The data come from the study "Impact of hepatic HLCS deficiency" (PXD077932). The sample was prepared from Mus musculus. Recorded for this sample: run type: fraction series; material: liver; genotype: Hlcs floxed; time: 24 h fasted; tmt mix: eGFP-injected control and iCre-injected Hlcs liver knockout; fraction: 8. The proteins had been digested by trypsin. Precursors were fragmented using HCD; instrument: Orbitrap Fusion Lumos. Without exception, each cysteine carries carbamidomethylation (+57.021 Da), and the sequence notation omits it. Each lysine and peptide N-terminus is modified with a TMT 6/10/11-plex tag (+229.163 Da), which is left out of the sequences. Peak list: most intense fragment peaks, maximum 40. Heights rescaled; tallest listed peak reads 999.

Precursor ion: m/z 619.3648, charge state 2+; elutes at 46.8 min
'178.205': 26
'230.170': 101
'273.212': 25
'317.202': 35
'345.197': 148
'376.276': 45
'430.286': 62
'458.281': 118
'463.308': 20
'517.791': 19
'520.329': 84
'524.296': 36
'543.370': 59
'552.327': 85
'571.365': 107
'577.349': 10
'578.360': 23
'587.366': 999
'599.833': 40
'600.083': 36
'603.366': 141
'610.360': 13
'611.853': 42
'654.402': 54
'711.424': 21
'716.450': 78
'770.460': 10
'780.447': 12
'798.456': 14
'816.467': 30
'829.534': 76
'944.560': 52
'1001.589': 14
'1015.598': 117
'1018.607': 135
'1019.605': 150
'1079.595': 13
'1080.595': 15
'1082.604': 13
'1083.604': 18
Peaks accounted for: [(230.17, "whole tag"), (317.20, "a1"), (345.20, "b1"), (376.28, "y1"), (430.29, "a2"), (458.28, "b2"), (463.31, "y2"), (520.33, "y3"), (543.37, "a3"), (571.37, "b3"), (587.37, "prec-CH4SO++"), (603.37, "y4-CH4SO"), (610.36, "prec-H2O++"), (654.40, "b4-CH4SO"), (711.42, "b5-CH4SO"), (716.45, "y5-CH4SO"), (780.45, "y5"), (798.46, "b6-CH4SO"), (829.53, "y6-CH4SO")]
Suggested sequence: DLLM[Oxidation]GSK (high)
PTMs: oxidation on M4; Molecular formula: C48[13C]8H98N10[15N]2O16S; Error: -0.2 ppm; Explained intensity: 71%; Cleavages seen: 6 of 6; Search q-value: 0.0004; Species: Mus musculus; Order taken from the database: none